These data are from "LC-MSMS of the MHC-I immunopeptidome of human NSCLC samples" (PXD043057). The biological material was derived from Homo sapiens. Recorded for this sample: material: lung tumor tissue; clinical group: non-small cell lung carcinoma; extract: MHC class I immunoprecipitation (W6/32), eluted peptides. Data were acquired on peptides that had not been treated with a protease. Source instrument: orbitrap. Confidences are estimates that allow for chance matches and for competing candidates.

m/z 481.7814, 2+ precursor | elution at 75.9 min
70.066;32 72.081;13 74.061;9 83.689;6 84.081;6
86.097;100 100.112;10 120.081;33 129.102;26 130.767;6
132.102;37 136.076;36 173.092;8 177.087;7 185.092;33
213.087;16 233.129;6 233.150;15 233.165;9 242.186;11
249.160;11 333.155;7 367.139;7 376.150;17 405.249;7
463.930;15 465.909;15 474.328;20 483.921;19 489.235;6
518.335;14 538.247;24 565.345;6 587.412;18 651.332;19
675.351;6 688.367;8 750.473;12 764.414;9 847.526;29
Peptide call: DPYIKITL
Assignment confidence: confident, 99%
Runners-up: none
Calculated mass: 961.5484 Da; Precursor mass error: -0.2 ppm; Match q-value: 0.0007; Protein: Myoferlin (MYOF, Q9NZM1); Residues: 1575-1582; Species: Homo sapiens; Precursor neutral mass: 961.548 Da
Peak identities: 70.07 [imm(P)] | 74.06 [imm(T)] | 84.08 [imm(K-NH3)] | 86.10 [imm(L/I)] | 132.10 [y1] | 136.08 [imm(Y)] | 185.09 [a2] | 213.09 [b2] | 233.15 [y2] | 242.19 [internal IK] | 376.15 [b3] | 405.25 [internal YIK] | 474.33 [y4] | 489.24 [b4] | 518.34 [internal YIKI] | 587.41 [y5] | 750.47 [y6] | 847.53 [y7]